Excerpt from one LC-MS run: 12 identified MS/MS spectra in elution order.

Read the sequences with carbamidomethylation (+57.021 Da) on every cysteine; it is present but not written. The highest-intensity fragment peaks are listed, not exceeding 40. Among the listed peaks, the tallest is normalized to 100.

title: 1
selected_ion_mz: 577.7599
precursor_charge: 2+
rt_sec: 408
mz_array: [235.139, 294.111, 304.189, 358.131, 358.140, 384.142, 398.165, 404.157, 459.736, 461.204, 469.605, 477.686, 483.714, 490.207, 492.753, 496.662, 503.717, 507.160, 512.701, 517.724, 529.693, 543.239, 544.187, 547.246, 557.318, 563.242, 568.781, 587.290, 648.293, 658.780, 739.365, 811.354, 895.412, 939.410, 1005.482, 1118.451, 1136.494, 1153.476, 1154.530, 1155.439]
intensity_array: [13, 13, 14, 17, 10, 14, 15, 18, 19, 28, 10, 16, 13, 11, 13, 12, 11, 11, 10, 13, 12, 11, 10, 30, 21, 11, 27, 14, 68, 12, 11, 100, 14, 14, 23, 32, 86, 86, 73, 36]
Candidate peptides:
- NTQYTDEAGR | 90%
Explained peaks:
461.204,y8-18(2+)
547.246,y5
648.293,y6
811.354,y7
939.410,y8

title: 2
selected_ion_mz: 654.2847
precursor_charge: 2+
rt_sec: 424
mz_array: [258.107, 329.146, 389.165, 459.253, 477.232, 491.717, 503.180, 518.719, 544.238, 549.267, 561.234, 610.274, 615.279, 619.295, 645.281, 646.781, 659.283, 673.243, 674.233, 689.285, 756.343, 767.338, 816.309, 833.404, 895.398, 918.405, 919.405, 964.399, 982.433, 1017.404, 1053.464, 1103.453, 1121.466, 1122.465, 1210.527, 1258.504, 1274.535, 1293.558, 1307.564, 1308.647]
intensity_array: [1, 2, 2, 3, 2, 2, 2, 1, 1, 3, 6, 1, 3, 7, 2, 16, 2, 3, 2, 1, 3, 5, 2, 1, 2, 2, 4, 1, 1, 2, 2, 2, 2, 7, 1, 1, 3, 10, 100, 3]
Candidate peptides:
- SVSDYHCPGASK | 90%
Explained peaks:
389.165,b4
459.253,y5
561.234,y10(2+)
645.281,precursor-18(2+)
689.285,b6
756.343,y7
919.405,y8
1017.404,y9-17
1103.453,y10-18
1121.466,y10
1307.564,precursor

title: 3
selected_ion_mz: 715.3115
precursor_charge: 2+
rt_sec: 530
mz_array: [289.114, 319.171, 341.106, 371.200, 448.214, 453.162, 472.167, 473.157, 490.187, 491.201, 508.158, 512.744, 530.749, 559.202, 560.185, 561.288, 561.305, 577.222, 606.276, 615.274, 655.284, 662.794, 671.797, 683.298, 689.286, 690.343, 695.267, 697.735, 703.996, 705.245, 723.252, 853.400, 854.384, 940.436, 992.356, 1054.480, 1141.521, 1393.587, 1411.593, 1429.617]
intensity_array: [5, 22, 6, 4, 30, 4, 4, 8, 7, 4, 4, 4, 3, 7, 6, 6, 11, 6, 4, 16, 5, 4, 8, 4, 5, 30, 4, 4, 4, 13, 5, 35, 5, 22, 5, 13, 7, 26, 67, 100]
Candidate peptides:
- SNSSNSYELESGR | 99%
Explained peaks:
289.114,b3
319.171,y3
448.214,y4
473.157,b5-17
490.187,b5
561.305,y5
577.222,b6
662.794,y12-18(2+)
671.797,y12(2+)
690.343,y6
723.252,b7-17
853.400,y7
940.436,y8
1054.480,y9
1141.521,y10
1429.617,precursor

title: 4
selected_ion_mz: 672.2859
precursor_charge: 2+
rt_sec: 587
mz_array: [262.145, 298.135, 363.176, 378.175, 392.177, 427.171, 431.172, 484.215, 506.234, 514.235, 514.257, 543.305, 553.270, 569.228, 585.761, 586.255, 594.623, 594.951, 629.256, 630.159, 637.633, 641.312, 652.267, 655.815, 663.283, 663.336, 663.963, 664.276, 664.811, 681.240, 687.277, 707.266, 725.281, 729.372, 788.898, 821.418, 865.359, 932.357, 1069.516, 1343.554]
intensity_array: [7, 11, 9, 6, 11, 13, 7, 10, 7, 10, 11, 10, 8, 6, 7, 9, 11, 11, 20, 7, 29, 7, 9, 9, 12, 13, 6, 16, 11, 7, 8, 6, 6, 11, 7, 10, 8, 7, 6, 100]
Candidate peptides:
- [Acetyl]-MEQNGLDHDSR | 90%
Explained peaks:
514.235,y4
585.761,y10(2+)
629.256,y5
663.283,precursor-18(2+)

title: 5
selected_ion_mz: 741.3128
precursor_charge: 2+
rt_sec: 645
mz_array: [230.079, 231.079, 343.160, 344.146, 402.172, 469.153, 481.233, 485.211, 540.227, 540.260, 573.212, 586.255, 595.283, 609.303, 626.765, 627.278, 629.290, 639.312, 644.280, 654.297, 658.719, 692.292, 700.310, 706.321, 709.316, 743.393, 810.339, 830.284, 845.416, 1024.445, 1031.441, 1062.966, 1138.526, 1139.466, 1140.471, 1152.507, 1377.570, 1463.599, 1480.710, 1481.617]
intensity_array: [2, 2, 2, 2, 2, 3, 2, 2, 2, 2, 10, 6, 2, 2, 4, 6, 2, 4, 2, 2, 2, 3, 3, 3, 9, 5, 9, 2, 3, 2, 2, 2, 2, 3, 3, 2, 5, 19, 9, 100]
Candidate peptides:
- NDLDDVSHYEM[Oxidation]K | 90%
Explained peaks:
230.079,b2
343.160,b3
573.212,b5
586.255,y4
709.316,precursor-64(2+)
810.339,y6
845.416,y7-64
1024.445,y8
1139.466,y9
1140.471,y9+i
1481.617,precursor

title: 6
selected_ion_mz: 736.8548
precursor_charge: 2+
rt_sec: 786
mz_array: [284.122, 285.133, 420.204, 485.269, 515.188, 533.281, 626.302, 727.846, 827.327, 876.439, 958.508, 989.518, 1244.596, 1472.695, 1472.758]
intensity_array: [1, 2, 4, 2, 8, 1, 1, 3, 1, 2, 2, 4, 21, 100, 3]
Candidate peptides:
- HFDDPNTIISGEK | 90%
Explained peaks:
285.133,b2
420.204,y4
515.188,b4
533.281,y5
727.846,precursor-18(2+)
827.327,b7
958.508,y9
1472.695,precursor

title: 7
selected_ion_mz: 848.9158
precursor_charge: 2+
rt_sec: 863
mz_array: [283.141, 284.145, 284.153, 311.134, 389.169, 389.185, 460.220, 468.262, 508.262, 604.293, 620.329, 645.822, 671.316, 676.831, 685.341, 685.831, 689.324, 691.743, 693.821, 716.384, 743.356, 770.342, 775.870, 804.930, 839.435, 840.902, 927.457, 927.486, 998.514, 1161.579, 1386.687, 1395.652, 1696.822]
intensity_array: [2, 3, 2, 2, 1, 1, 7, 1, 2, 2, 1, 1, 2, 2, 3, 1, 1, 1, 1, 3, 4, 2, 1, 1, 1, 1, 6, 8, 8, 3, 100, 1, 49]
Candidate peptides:
- FYPQYAPNLHYQR | 90%
Explained peaks:
283.141,a2
311.134,b2
460.220,internal-PQYA
671.316,internal-PQYAPN
685.341,y11-17(2+)
689.324,b11-17(2+)
716.384,y5
770.342,b6
927.486,y7
998.514,y8
1161.579,y9
1386.687,y11
1696.822,precursor

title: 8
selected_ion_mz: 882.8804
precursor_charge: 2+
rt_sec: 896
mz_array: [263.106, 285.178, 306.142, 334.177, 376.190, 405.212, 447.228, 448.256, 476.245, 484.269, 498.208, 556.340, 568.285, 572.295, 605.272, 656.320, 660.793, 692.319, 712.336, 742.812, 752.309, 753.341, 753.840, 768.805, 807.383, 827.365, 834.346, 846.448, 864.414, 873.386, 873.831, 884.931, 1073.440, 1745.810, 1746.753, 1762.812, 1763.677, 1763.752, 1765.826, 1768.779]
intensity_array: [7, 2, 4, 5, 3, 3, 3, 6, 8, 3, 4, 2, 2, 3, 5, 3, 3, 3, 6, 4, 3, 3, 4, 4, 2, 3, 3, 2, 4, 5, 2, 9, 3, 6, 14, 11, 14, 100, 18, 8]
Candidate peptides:
- VYAAASEDMDTLCYR | 90%
Explained peaks:
334.177,b3
405.212,b4
476.245,b5
498.208,y3
692.319,b7
712.336,y5
742.812,y13-18(2+)
827.365,y6
1073.440,y8

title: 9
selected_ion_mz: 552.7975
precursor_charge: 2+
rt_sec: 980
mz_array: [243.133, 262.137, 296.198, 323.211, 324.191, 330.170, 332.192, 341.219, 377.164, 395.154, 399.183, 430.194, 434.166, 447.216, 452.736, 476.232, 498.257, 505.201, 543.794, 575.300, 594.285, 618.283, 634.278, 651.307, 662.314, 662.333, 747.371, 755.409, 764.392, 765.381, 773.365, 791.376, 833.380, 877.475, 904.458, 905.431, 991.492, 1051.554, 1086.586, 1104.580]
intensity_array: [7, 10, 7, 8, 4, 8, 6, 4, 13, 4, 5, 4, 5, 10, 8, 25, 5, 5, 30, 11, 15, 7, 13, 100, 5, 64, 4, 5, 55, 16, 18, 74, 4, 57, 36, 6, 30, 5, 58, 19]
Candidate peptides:
- LSIESVVDDK | 90%
Explained peaks:
243.133,internal-IE
262.137,y2
296.198,b3-18
377.164,y3
452.736,y8(2+)
476.232,y4
575.300,y5
662.333,y6
773.365,y7-18
791.376,y7
904.458,y8
991.492,y9
1104.580,precursor

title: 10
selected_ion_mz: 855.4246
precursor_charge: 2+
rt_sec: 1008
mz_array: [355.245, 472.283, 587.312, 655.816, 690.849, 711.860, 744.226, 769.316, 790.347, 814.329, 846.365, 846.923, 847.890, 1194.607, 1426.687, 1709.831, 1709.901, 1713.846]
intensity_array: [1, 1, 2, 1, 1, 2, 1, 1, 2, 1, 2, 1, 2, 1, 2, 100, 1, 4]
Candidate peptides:
- ADTIDHDELIDSIPR | 90%
Explained peaks:
472.283,y4
587.312,y5
711.860,y12(2+)
846.923,precursor-17(2+)
1194.607,y10
1709.831,precursor

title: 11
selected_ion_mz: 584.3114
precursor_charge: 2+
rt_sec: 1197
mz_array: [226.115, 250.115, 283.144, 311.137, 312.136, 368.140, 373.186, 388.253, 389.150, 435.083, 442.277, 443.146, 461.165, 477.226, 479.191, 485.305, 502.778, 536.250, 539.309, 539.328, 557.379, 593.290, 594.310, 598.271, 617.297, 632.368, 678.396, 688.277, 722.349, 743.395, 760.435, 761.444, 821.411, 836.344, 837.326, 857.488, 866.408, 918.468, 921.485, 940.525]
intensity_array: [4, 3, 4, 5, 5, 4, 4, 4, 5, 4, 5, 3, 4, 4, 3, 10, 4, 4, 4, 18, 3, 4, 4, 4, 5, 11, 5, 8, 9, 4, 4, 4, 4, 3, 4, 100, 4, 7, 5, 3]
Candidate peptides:
- YFPQFPQLK | 99%
Explained peaks:
226.115,internal-PQ
283.144,a2
311.137,b2
373.186,internal-FPQ
388.253,y3
485.305,y4
502.778,y8(2+)
536.250,b4
632.368,y5
743.395,y6-17
760.435,y6
857.488,y7

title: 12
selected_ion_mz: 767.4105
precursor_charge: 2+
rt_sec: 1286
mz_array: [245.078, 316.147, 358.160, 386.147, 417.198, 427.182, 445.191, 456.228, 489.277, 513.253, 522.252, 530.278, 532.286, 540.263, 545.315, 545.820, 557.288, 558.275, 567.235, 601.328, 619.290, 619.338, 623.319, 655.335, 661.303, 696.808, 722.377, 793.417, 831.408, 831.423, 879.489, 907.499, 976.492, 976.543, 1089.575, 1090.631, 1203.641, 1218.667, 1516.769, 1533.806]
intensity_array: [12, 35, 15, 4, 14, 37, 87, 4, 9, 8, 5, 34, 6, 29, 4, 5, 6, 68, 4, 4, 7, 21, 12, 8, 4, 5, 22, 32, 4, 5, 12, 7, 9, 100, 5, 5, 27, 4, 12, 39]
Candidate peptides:
- SLDELPFISQTGVK | 90%
Explained peaks:
245.078,internal-DE
316.147,b3
358.160,internal-LDE
417.198,a4
427.182,b4-18
445.191,b4
530.278,a5
540.263,b5-18
545.315,y10(2+)
545.820,y10(2+)+i
558.275,b5
601.328,y6-18
619.338,y6
879.489,y8
976.543,y9
1218.667,y11
1533.806,precursor

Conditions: organism=Saccharomyces cerevisiae. The sample: strain: BY4741; material: isolated vacuoles; genotype: vps35 deletion; time: stationary phase. Proteolytic enzyme: trypsin. MS used: timsTOF Pro.